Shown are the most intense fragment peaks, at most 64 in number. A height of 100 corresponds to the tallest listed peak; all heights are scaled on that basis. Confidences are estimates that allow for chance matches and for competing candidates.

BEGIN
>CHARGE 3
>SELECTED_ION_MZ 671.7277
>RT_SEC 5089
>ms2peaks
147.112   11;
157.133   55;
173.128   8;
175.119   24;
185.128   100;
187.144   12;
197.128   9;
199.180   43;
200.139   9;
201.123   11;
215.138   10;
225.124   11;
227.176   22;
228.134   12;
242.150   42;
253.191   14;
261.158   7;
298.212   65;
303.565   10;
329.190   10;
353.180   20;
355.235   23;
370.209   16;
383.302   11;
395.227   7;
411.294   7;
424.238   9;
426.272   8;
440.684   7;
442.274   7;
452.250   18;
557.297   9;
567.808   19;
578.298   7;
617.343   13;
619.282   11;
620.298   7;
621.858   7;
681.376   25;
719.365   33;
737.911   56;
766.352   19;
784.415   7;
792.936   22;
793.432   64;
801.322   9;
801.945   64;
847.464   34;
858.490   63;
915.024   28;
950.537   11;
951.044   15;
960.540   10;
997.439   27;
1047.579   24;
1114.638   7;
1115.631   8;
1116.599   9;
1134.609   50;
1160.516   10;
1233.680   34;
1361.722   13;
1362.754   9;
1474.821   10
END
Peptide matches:
#1 LALIQLQVSSIKSENLTR: 99%
Elemental formula: C88H157N25O28; Precursor error: -0.9 ppm; Intensity explained: 81%; Protein match: Omega-amidase NIT2 (NIT2, Q2T9R6); Protein positions: 6-23; Organism: Bos taurus; Precursor neutral mass: 2012.161 Da
Peak identities: [(157.133, "a(2)"), (173.128, "int(SI-CO)"), (175.119, "y(1)"), (185.128, "b(2)"), (187.144, "int(LT-CO)"), (197.128, "int(LT-H2O)"), (199.180, "int(LI-CO)"), (200.139, "int(QV-CO)"), (201.123, "int(SI)"), (215.138, "int(LT)"), (227.176, "int(LI)"), (228.134, "int(QV)"), (242.150, "int(IQ)"), (298.212, "b(3)"), (355.235, "int(LIQ)"), (370.209, "int(QLQ)"), (383.302, "a(4)"), (411.294, "b(4)"), (424.238, "y(7)^2"), (426.272, "int(ALIQ)"), (567.808, "y(10)^2"), (617.343, "y(11)^2"), (681.376, "y(12)^2"), (719.365, "y(6)"), (737.911, "y(13)^2"), (792.936, "y(14)-H2O^2"), (793.432, "y(14)-NH3^2"), (801.945, "y(14)^2"), (847.464, "y(7)"), (858.490, "y(15)^2"), (915.024, "y(16)^2"), (950.537, "y(17)^2"), (951.044, "y(17)^2 isotope"), (960.540, "y(8)"), (1047.579, "y(9)"), (1116.599, "y(10)-H2O"), (1134.609, "y(10)"), (1233.680, "y(11)"), (1361.722, "y(12)"), (1474.821, "y(13)")]

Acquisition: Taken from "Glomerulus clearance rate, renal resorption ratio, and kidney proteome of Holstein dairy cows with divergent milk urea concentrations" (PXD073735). This sample is of Bos taurus origin. The sample: strain: German Holstein; material: kidney cortex and medulla; medium: total mixed ration, 15% crude protein. The proteins underwent trypsin digestion. MS/MS acquired on Q Exactive HF.